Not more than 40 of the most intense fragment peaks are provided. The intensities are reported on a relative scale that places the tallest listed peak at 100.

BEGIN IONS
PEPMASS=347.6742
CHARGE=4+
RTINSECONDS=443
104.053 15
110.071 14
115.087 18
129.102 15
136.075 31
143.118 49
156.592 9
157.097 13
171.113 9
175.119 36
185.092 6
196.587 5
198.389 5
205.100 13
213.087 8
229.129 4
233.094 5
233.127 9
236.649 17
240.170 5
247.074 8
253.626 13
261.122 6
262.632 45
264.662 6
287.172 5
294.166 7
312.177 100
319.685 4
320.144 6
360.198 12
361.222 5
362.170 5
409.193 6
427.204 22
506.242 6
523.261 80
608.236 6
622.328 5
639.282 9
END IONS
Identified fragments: 175.119 = y1, 312.177 = y2, 156.592 = y2^2, 427.204 = y3, 262.632 = y4^2, 639.282 = y5, 320.144 = y5^2, 129.102 = b2^2, 294.166 = y2-H2O, 409.193 = y3-H2O, 205.100 = y3-H2O^2, 506.242 = y4-H2O, 253.626 = y4-H2O^2, 240.170 = b2-NH3, 185.092 = int. DP-CO, 213.087 = int. DP, 233.094 = int. TM, 233.127 = int. PY-CO, 247.074 = int. MD, 261.122 = int. PY, 362.170 = int. PYT, 608.236 = int. PYTMD, 104.053 = immonium M, 110.071 = immonium H, 136.075 = immonium Y
Top hit: KKPYTMDPDHR
ID confidence: 99%
PTMs: none; Elemental formula: C60H94N18O18S; Precursor error: -2.7 ppm; Matched intensity: 63%; Cleavages seen: 6 of 10; Source protein: AP-3 complex subunit beta-1 (AP3B1, O00203); Protein positions: 288-298; Order taken from the database: P3-M6

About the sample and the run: The sample material stems from Homo sapiens. The enzyme used for digestion was trypsin. Fragmented by HCD.